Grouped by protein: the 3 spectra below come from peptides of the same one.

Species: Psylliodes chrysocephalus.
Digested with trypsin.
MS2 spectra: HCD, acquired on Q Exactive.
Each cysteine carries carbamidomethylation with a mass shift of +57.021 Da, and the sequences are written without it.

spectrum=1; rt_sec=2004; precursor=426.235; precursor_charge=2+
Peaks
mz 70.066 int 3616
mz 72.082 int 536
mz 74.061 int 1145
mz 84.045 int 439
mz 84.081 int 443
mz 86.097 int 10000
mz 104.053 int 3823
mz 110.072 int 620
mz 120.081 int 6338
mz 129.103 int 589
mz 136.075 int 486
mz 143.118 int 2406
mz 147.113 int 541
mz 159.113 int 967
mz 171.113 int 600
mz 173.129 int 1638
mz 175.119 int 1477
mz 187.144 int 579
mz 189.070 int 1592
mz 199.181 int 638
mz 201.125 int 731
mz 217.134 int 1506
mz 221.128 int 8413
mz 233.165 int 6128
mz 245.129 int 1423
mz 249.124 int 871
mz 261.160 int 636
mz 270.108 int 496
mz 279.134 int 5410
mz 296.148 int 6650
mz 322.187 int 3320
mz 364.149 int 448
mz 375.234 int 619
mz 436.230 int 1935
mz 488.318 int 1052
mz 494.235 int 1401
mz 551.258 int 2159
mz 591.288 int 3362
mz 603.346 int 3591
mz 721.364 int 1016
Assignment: TFDLTVR, 95%
Fragment annotation:
- 175.119: y_1
- 375.234: y_3
- 488.318: y_4
- 603.346: y_5
- 249.124: b_2
- 364.149: b_3
- 74.061: a_1
- 221.128: a_2
- 72.082: imm. V
- 86.097: imm. L/I
- 120.081: imm. F

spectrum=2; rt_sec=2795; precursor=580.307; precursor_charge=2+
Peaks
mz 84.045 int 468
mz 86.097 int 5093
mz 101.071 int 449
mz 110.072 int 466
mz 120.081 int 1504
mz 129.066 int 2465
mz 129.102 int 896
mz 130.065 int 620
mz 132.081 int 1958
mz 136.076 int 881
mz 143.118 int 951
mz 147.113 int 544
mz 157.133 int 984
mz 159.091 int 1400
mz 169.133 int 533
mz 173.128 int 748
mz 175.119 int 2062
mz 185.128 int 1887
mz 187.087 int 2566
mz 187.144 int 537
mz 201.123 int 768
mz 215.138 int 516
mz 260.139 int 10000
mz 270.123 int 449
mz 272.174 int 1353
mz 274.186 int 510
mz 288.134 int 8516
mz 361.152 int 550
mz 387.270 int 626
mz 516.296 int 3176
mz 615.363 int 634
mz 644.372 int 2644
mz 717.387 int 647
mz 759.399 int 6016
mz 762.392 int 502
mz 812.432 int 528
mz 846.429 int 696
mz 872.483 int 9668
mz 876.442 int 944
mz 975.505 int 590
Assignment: TWIDQELVR, 99%
Fragment annotation:
- 175.119: y_1
- 274.186: y_2
- 387.270: y_3
- 644.372: y_5
- 759.399: y_6
- 872.483: y_7
- 288.134: b_2
- 270.123: b_2-H2O
- 260.139: a_2
- 84.045: imm. E-H2O
- 86.097: imm. L/I
- 101.071: imm. Q
- 159.091: imm. W

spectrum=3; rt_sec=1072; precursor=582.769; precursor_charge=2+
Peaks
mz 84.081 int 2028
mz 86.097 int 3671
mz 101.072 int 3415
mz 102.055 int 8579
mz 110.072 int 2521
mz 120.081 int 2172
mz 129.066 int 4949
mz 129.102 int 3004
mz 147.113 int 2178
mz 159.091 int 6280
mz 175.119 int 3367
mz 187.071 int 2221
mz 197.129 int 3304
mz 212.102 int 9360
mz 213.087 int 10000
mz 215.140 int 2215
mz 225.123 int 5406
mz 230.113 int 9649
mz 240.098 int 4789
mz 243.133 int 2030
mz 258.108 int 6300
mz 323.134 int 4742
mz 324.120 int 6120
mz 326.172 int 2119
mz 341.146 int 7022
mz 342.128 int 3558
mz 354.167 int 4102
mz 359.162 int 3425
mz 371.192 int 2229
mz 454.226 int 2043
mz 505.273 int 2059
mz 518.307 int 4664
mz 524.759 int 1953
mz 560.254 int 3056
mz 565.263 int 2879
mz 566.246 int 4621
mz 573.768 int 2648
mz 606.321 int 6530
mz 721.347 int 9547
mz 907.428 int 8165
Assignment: AGEWDTQTTR, 99%
Fragment annotation:
- 175.119: y_1
- 505.273: y_4
- 606.321: y_5
- 721.347: y_6
- 907.428: y_7
- 129.066: b_2
- 258.108: b_3
- 240.098: b_3-H2O
- 101.072: a_2
- 230.113: a_3
- 573.768: prec-H2O++
- 102.055: imm. E
- 159.091: imm. W

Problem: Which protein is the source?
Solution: Phenoloxidase-activating factor 2 (PSYICH_LOCUS8961, A0A9P0GCY6).

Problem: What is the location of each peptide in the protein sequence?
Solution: TFDLTVR (261-267), AGEWDTQTTR (268-277), TWIDQELVR (449-457).

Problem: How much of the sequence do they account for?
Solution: Coverage 6% (26/467 residues).